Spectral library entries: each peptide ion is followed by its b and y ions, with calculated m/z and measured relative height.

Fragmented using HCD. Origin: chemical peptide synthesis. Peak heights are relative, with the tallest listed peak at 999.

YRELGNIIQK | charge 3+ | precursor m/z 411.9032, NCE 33
138.089 / 47 [y2++]; 147.113 / 791 [y1]; 225.111 / 68 [b3++]; 275.171 / 363 [y2]; 320.172 / 434 [b2]; 388.255 / 583 [y3]; 449.214 / 705 [b3]; 501.340 / 166 [y4];
562.298 / 265 [b4]; 619.320 / 561 [b5]; 733.363 / 999 [b6]

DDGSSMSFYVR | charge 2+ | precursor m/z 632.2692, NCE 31
175.119 / 489 [y1]; 231.061 / 999 [b2]; 274.187 / 132 [y2]; 288.083 / 335 [b3]; 375.115 / 184 [b4]; 401.699 / 17 [y6++]; 437.251 / 317 [y3]; 462.147 / 40 [b5];
584.319 / 336 [y4]; 593.187 / 34 [b6]; 671.351 / 981 [y5]; 802.392 / 622 [y6]; 827.288 / 4 [b8]; 889.424 / 898 [y7]; 976.456 / 326 [y8]; 1033.477 / 493 [y9]

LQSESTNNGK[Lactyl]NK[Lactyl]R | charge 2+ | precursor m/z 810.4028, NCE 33
175.119 / 150 [y1]; 242.150 / 523 [b2]; 489.278 / 303 [y3]; 746.416 / 317 [y5]; 974.501 / 277 [y7]; 1075.549 / 167 [y8]; 1162.581 / 633 [y9]; 1378.656 / 999 [y11]

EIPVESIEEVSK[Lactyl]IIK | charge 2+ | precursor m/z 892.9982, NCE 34
147.113 / 337 [y1]; 243.134 / 260 [b2]; 260.197 / 192 [y2]; 340.187 / 72 [b3]; 373.281 / 154 [y3]; 439.255 / 53 [b4]; 573.397 / 130 [y4]; 655.330 / 149 [b6];
660.429 / 526 [y5]; 759.497 / 232 [y6]; 771.935 / 135 [y13++]; 888.540 / 389 [y7]; 1017.583 / 999 [y8]; 1130.667 / 370 [y9]; 1217.699 / 857 [y10]; 1346.741 / 999 [y11];
1445.810 / 186 [y12]; 1542.863 / 300 [y13]

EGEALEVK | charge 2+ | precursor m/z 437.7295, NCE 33
147.113 / 999 [y1]; 187.071 / 27 [b2]; 246.181 / 135 [y2]; 375.224 / 53 [y3]; 488.308 / 83 [y4]; 559.345 / 83 [y5]; 688.388 / 14 [y6]; 745.409 / 125 [y7]

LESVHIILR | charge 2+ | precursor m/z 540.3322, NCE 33
175.119 / 278 [y1]; 243.134 / 408 [b2]; 288.203 / 123 [y2]; 326.219 / 681 [y5++]; 330.166 / 267 [b3]; 375.753 / 97 [y6++]; 401.287 / 325 [y3]; 419.269 / 341 [y7++];
483.790 / 194 [y8++]; 514.371 / 539 [y4]; 566.293 / 118 [b5]; 651.430 / 895 [y5]; 679.377 / 60 [b6]; 750.498 / 195 [y6]; 792.461 / 41 [b7]; 837.531 / 999 [y7];
905.545 / 17 [b8]; 966.573 / 245 [y8]

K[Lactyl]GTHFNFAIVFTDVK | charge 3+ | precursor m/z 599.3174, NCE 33
147.113 / 275 [y1]; 246.181 / 607 [y2]; 248.629 / 15 [b4++]; 258.145 / 41 [b2]; 322.164 / 50 [b5++]; 354.700 / 18 [y6++]; 359.193 / 31 [b3]; 361.208 / 218 [y3];
379.185 / 681 [b6++]; 452.719 / 419 [b7++]; 462.256 / 405 [y4]; 488.238 / 162 [b8++]; 496.251 / 203 [b4]; 609.324 / 999 [y5]; 643.320 / 162 [b5]; 708.393 / 996 [y6];
757.363 / 750 [b6]; 821.477 / 670 [y7]; 892.514 / 184 [y8]; 904.431 / 495 [b7]; 975.468 / 959 [b8]; 1039.582 / 27 [y9]; 1088.552 / 309 [b9]; 1153.625 / 24 [y10];
1187.621 / 33 [b10]